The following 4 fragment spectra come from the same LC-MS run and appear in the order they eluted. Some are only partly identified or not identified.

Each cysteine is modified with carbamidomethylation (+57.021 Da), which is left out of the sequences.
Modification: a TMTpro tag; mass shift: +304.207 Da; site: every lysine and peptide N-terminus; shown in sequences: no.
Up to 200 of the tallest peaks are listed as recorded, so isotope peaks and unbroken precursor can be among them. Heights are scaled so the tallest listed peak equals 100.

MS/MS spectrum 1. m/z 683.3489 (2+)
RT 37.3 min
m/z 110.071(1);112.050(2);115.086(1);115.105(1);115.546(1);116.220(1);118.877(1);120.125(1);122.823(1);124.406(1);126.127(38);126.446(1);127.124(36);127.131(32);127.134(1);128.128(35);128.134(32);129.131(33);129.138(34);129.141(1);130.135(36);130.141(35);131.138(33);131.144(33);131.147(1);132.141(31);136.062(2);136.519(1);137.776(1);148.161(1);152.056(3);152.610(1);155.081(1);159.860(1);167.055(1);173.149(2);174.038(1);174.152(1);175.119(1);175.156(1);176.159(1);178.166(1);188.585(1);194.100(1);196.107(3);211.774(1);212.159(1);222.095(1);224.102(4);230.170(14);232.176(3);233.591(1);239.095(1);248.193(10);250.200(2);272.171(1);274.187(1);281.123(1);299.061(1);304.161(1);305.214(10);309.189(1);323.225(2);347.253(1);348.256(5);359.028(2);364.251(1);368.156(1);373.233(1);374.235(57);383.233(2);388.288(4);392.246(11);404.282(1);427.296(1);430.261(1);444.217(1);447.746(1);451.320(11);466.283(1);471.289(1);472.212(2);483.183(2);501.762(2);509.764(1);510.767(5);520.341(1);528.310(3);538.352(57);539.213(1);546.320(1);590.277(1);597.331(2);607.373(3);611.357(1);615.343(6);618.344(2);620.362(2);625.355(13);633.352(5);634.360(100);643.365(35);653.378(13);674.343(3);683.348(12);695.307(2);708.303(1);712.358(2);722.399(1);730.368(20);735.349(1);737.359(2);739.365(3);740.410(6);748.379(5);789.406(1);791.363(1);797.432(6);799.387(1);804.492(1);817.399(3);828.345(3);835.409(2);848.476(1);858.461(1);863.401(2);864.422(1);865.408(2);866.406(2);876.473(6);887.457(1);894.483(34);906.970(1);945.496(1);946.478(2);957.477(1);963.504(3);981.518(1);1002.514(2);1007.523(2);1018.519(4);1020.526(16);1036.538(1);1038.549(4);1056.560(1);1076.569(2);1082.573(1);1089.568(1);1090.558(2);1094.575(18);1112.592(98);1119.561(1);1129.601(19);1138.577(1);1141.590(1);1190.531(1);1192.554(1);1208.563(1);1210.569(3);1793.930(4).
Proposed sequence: S[Phospho]PGSDSK
ID confidence: leaning, 70%
Other candidates: something unlisted, doubtful, 30%
Precursor neutral mass: 1364.683 Da
Annotation: 126.127 is tag reporter, 127.124 is tag reporter, 127.131 is tag reporter, 127.134 is tag reporter, 128.128 is tag reporter, 128.134 is tag reporter, 129.131 is tag reporter, 129.138 is tag reporter, 129.141 is tag reporter, 130.135 is tag reporter, 130.141 is tag reporter, 131.138 is tag reporter, 131.144 is tag reporter, 131.147 is tag reporter, 132.141 is tag reporter, 305.214 is whole tag, 444.217 is a1, 447.746 is y6++, 451.320 is y1, 471.289 is b2-H3PO4, 472.212 is b1, 520.341 is y2-H2O, 528.310 is b3-H3PO4, 538.352 is y2, 615.343 is b4-H3PO4, 634.360 is prec-H3PO4++, 653.378 is y3, 674.343 is prec-H2O++, 683.348 is prec++, 695.307 is b4-H2O, 722.399 is y4-H2O, 730.368 is b5-H3PO4, 740.410 is y4, 797.432 is y5, 817.399 is b6-H3PO4, 828.345 is b5, 876.473 is y6-H2O, 894.483 is y6

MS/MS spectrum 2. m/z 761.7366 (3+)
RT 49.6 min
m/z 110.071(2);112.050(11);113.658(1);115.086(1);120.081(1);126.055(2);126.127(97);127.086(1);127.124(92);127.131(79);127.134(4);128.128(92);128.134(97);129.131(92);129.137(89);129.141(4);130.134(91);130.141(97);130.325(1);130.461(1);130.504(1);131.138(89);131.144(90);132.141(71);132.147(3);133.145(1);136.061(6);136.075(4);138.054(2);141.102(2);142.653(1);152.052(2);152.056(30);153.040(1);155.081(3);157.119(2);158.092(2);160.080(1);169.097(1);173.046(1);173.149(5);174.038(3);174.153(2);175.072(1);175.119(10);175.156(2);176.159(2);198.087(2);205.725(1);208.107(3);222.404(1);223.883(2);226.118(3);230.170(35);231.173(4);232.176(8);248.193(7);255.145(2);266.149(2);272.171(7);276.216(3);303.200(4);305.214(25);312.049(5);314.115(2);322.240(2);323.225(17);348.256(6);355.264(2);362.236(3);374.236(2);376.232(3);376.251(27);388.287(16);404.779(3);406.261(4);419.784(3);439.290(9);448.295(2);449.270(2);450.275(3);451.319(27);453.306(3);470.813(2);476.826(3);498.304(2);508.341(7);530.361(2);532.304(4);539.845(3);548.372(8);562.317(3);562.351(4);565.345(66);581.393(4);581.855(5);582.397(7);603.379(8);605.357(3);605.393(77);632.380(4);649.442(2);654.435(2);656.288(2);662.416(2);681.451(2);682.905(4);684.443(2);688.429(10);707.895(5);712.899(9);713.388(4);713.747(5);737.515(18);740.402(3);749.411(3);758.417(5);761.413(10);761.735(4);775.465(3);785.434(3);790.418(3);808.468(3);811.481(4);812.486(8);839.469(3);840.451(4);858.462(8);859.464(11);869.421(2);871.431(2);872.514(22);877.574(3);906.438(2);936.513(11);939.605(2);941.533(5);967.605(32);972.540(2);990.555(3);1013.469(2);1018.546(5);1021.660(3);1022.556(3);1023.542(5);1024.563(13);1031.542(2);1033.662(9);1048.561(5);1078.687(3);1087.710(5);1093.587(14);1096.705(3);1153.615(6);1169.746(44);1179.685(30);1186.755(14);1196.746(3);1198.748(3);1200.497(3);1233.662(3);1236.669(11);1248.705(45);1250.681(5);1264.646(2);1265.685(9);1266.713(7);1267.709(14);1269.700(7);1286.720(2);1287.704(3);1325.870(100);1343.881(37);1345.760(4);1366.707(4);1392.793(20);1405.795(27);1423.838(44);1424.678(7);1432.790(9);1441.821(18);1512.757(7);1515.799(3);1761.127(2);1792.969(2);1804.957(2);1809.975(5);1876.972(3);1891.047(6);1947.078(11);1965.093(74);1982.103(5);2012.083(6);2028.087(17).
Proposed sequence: TKEPDS[Phospho]PSM[Oxidation]PGK selected as M+1
ID confidence: fairly confident, 95%
PTMs: phosphorylation on S6 and oxidation on M9
Chemical formula: C77[13C]21H164N17[15N]6O33PS
Share of listed intensity explained: 55%
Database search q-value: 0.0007
Protein: Retinoic acid-induced protein 1 (Rai1, Q61818)
Organism: Mus musculus
Precursor neutral mass: 2282.188 Da (M+1 peak)
Annotation: 126.127 is tag reporter, 127.124 is tag reporter, 127.131 is tag reporter, 127.134 is tag reporter, 128.128 is tag reporter, 128.134 is tag reporter, 129.131 is tag reporter, 129.137 is tag reporter, 129.141 is tag reporter, 130.134 is tag reporter, 130.141 is tag reporter, 131.138 is tag reporter, 131.144 is tag reporter, 132.141 is tag reporter, 132.147 is tag reporter, 133.145 is tag reporter, 303.200 is y3++, 305.214 is whole tag, 406.261 is b1, 419.784 is b2++, 451.319 is y1, 508.341 is y2, 605.393 is y3, 688.429 is y4-CH4SO, 775.465 is y5-CH4SO, 790.418 is b9-H3PO4++, 872.514 is y6-CH4SO, 936.513 is y6, 939.605 is a3, 967.605 is b3, 1179.685 is b5, 1248.705 is b6-H3PO4, 1345.760 is b7-H3PO4, 1432.790 is b8-H3PO4, 1512.757 is b8-H2O

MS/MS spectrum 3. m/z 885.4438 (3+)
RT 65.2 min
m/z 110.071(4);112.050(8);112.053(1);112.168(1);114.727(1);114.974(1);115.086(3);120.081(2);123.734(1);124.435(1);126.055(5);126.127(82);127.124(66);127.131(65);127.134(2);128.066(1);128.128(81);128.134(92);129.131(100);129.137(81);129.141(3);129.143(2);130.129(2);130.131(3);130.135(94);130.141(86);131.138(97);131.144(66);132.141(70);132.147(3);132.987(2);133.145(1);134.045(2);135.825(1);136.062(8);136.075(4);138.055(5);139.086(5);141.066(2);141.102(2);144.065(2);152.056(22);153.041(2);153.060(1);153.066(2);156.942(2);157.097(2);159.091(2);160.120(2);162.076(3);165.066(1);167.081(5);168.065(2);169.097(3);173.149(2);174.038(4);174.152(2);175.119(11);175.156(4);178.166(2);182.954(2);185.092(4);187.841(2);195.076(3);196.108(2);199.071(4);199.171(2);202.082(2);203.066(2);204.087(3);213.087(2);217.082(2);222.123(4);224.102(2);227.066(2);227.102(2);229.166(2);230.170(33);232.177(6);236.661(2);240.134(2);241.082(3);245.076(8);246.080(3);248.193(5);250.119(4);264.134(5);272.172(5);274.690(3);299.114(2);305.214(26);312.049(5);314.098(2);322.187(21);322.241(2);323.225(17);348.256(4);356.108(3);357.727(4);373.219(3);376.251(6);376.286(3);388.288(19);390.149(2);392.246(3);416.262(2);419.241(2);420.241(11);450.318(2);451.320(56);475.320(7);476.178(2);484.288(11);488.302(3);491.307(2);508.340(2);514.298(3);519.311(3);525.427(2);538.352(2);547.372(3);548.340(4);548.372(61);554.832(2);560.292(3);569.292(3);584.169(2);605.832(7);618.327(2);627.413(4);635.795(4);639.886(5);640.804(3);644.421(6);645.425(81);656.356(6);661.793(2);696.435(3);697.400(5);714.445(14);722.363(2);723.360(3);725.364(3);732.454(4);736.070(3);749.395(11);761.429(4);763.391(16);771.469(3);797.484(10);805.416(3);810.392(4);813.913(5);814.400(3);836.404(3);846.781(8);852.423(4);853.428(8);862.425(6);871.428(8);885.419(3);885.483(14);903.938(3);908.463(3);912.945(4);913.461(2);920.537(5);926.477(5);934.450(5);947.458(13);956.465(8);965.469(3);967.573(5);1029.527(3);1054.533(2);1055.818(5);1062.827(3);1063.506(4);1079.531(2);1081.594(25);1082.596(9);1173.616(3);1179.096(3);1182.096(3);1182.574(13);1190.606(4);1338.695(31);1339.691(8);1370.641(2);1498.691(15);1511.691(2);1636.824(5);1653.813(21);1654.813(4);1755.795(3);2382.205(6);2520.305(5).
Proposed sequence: DKDDQEWES[Phospho]TSPPK
ID confidence: tentative, 50%
Other candidates: DKDDQEWESTS[Phospho]PPK, doubtful, 35%; DKDDQEWEST[Phospho]SPPK, doubtful, 15%
Protein: Death-associated protein 1 (Dap, Q91XC8)
Organism: Mus musculus
Precursor neutral mass: 2653.310 Da
Annotation (top candidate): 126.127 is tag reporter, 127.124 is tag reporter, 127.131 is tag reporter, 127.134 is tag reporter, 128.128 is tag reporter, 128.134 is tag reporter, 129.131 is tag reporter, 129.137 is tag reporter, 129.141 is tag reporter, 129.143 is tag reporter, 130.129 is tag reporter, 130.131 is tag reporter, 130.135 is tag reporter, 130.141 is tag reporter, 131.138 is tag reporter, 131.144 is tag reporter, 132.141 is tag reporter, 132.147 is tag reporter, 133.145 is tag reporter, 159.091 is W immonium, 274.690 is y2++, 305.214 is whole tag, 357.727 is y4-H2O++, 392.246 is a1, 420.241 is b1, 451.320 is y1, 484.288 is b3++, 548.372 is y2, 605.832 is b5++, 627.413 is y3-H2O, 645.425 is y3, 714.445 is y4-H2O, 732.454 is y4, 763.391 is b7++, 862.425 is b9-H3PO4++, 912.945 is b10-H3PO4++, 956.465 is b11-H3PO4++, 967.573 is b3, 1636.824 is b8-H2O

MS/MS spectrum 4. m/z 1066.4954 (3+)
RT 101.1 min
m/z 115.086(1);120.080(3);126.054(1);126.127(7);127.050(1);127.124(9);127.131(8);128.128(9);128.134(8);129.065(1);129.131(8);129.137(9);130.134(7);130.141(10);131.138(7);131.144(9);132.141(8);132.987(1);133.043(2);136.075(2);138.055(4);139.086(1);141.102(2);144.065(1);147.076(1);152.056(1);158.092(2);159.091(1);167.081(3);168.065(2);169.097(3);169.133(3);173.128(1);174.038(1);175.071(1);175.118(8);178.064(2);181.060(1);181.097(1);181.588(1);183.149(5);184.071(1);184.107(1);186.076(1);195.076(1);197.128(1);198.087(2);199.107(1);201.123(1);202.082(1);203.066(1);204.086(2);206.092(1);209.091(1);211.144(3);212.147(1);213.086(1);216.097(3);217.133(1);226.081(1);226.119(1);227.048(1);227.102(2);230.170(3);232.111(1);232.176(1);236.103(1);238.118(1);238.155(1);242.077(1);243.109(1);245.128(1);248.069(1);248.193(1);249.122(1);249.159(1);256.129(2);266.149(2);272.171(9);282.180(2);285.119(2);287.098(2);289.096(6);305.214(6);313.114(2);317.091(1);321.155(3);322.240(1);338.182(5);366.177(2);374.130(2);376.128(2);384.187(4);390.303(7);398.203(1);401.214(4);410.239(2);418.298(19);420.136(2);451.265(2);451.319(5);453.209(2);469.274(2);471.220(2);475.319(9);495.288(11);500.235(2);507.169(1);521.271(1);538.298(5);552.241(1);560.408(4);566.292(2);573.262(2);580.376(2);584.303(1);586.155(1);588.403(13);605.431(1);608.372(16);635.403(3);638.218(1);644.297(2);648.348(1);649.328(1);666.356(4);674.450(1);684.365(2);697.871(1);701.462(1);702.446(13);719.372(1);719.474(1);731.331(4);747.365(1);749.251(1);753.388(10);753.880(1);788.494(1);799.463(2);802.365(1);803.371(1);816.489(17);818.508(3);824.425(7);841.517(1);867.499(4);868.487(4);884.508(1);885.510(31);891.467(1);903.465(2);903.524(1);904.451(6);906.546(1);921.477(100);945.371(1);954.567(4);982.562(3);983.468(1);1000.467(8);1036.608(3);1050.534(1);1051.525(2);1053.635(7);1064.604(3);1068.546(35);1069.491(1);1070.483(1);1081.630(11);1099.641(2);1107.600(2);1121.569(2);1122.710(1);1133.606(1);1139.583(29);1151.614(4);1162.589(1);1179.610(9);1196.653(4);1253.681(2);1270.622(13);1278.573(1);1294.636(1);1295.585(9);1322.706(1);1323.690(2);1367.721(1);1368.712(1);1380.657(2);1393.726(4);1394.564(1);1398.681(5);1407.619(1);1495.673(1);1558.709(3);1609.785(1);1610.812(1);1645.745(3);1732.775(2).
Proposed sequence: IGLNNS[Phospho]PVN[Deamidated]GNSSCQMAFPASQSLYR
ID confidence: fairly confident, 90%
PTMs: phosphorylation on S6 and deamidation on N9
Chemical formula: C126[13C]7H211N36[15N]2O47PS2
Share of listed intensity explained: 72%
Protein: Forkhead box protein C1 (Foxc1, Q61572)
Organism: Mus musculus
Precursor neutral mass: 3196.464 Da
Annotation: 120.080 is F immonium, 126.127 is tag reporter, 127.124 is tag reporter, 127.131 is tag reporter, 128.128 is tag reporter, 128.134 is tag reporter, 129.131 is tag reporter, 129.137 is tag reporter, 130.134 is tag reporter, 130.141 is tag reporter, 131.138 is tag reporter, 131.144 is tag reporter, 132.141 is tag reporter, 133.043 is C(cam) immonium, 136.075 is Y immonium, 141.102 is internal-PA-CO, 147.076 is internal-SS-CO, 158.092 is y1-NH3, 169.097 is internal-PA, 169.133 is internal-PV-CO, 173.128 is internal-SL-CO, 175.071 is internal-SS, 175.118 is y1, 184.071 is internal-NS-H2O, 197.128 is internal-PV, 198.087 is internal-SQ-H2O, 201.123 is internal-SL, 202.082 is internal-NS, 216.097 is internal-SQ, 217.133 is internal-FP-CO, 238.118 is internal-PAS-H2O, 245.128 is internal-FP, 248.069 is internal-SC, 256.129 is internal-PAS, 287.098 is internal-N[Deamidated]GN, 289.096 is internal-CQ, 305.214 is whole tag, 321.155 is y2-NH3, 338.182 is y2, 374.130 is internal-N[Deamidated]GNS, 376.128 is internal-SCQ, 384.187 is internal-PASQ, 390.303 is a1, 418.298 is b1, 420.136 is internal-CQM, 451.265 is y3, 471.220 is internal-PASQS, 475.319 is b2, 507.169 is internal-SCQM, 521.271 is y4-NH3, 538.298 is y4, 560.408 is a3, 584.303 is internal-PASQSL, 588.403 is b3, 648.348 is y5-H2O, 649.328 is y5-NH3, 666.356 is y5, 674.450 is a4, 702.446 is b4, 753.388 is y6, 788.494 is a5, 799.463 is b5-NH3, 816.489 is b5, 824.425 is y7, 885.510 is b6-H3PO4, 903.465 is y8-H2O, 904.451 is y8-NH3, 921.477 is y8, 982.562 is b7-H3PO4, 1050.534 is y9-H2O, 1051.525 is y9-NH3, 1068.546 is y9, 1081.630 is b8-H3PO4, 1121.569 is y10-H2O, 1139.583 is y10, 1151.614 is a8, 1162.589 is b8-NH3, 1179.610 is b8, 1196.653 is b9-H3PO4, 1253.681 is b10-H3PO4, 1270.622 is y11, 1294.636 is b9, 1367.721 is b11-H3PO4, 1398.681 is y12, 1558.709 is y13, 1645.745 is y14, 1732.775 is y15

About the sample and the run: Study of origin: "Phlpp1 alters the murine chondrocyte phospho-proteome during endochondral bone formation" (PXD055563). The analysed material came from Mus musculus. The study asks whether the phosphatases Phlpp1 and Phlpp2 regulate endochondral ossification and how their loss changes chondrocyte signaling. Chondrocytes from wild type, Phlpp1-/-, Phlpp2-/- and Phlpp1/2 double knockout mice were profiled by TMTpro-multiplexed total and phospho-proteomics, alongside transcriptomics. Conditions of this sample: material: chondrocytes; extract: phosphopeptide enriched (Fe-NTA); fraction: 02. The protease used was trypsin. The spectra were recorded on Orbitrap Fusion Lumos.